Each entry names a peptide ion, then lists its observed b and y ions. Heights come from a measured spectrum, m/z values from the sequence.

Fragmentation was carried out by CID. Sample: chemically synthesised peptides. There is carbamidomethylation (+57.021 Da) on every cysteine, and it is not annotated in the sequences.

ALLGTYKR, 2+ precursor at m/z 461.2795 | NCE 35
369.219 10000 y6(2+)
624.346 6279 y5
737.430 4377 y6
425.761 1866 y7(2+)
185.128 1559 b2
567.325 1091 y4
312.677 804 y5(2+)
466.277 532 y3
303.214 480 y2
175.119 408 y1
298.213 346 b3
284.166 222 y4(2+)
355.234 143 b4
747.440 94 b7
374.224 33 b7(2+)
850.515 32 y7

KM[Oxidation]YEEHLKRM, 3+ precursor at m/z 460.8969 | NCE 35
434.254 10000 y3
626.794 8857 y9(2+)
417.676 6030 b6(2+)
553.277 4077 y8(2+)
342.702 3330 y5(2+)
407.224 3123 y6(2+)
547.338 1882 y4
568.244 751 b4
616.316 557 b9(2+)
697.286 481 b5
306.159 352 y2
684.397 248 y5
471.745 243 y7(2+)
274.173 235 y4(2+)
474.218 170 b7(2+)
834.345 139 b6
538.266 139 b8(2+)
276.138 134 b2
813.440 111 y6
942.483 69 y7
947.429 47 b7
150.058 41 y1
349.147 20 b5(2+)
220.104 8 b3(2+)
1105.546 7 y8
217.631 4 y3(2+)
1075.524 2 b8

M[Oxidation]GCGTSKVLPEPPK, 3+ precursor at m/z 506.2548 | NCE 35
567.314 10000 y5
475.725 4587 b9(2+)
341.218 2915 y3
284.160 1825 y5(2+)
419.183 1825 b8(2+)
685.361 1555 y13(2+)
685.826 1555 b13(2+)
837.359 1406 b8
497.800 1169 y9(2+)
576.835 1120 y11(2+)
656.850 1035 y12(2+)
680.398 1017 y6
738.291 623 b7
950.443 580 b9
369.649 554 b7(2+)
454.284 460 y8(2+)
470.261 427 y4
779.466 407 y7
365.095 396 b3
610.196 396 b6
340.703 359 y6(2+)
588.773 350 b11(2+)
548.324 219 y10(2+)
244.166 163 y2
637.299 161 b12(2+)
523.164 154 b5
390.237 140 y7(2+)
422.116 131 b4
524.252 122 b10(2+)
205.064 96 b2
147.113 33 y1
907.561 27 y8
171.113 26 y3(2+)
1176.539 10 b11
994.593 9 y9
1047.496 3 b10

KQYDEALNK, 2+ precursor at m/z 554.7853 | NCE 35
980.468 10000 y8
852.410 9448 y7
574.320 5034 y5
535.251 4282 b4
848.415 3425 b7
481.733 3164 b8(2+)
962.458 2883 b8
445.277 2859 y4
689.346 2289 y6
261.156 2133 y2
735.331 1302 b6
664.294 1143 b5
374.240 934 y3
257.161 792 b2
420.224 678 b3
490.738 534 y8(2+)
223.142 107 y4(2+)
368.169 74 b6(2+)
424.711 62 b7(2+)
345.177 20 y6(2+)
426.709 19 y7(2+)
332.650 11 b5(2+)
268.129 6 b4(2+)

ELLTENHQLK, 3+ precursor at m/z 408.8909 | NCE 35
435.227 10000 y7(2+)
491.769 3003 y8(2+)
384.704 2979 y6(2+)
320.182 986 y5(2+)
483.238 143 b8(2+)
243.134 110 b2
147.113 89 y1
539.780 70 b9(2+)
388.255 62 y3
548.311 59 y9(2+)
586.308 57 b5
260.197 55 y2
356.218 36 b3
525.314 34 y4
263.161 25 y4(2+)
457.266 18 b4
639.357 12 y5
419.209 9 b7(2+)
700.351 5 b6
768.400 2 y6
965.469 2 b8

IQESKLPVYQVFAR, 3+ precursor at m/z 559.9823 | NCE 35
718.898 10000 y12(2+)
782.928 1581 y13(2+)
783.415 1581 y6
654.377 1378 y11(2+)
492.293 1189 y4
393.224 1188 y3
242.150 1038 b2
620.352 831 y5
593.827 711 b10(2+)
643.361 588 b11(2+)
895.525 561 b8
392.211 557 y6(2+)
979.536 510 y8
448.266 405 b8(2+)
490.272 373 y8(2+)
699.404 316 b6
529.798 294 b9(2+)
371.193 255 b3
458.225 226 b4
610.861 211 y10(2+)
546.814 207 y9(2+)
586.320 190 b5
1058.588 152 b9
398.732 125 b7(2+)
310.679 103 y5(2+)
246.156 93 y2
716.895 85 b12(2+)
1092.620 72 y9
882.483 65 y7
175.119 48 y1
752.414 42 b13(2+)
197.116 24 y3(2+)
293.663 19 b5(2+)
1186.647 17 b10
350.205 12 b6(2+)
796.456 8 b7
1285.715 2 b11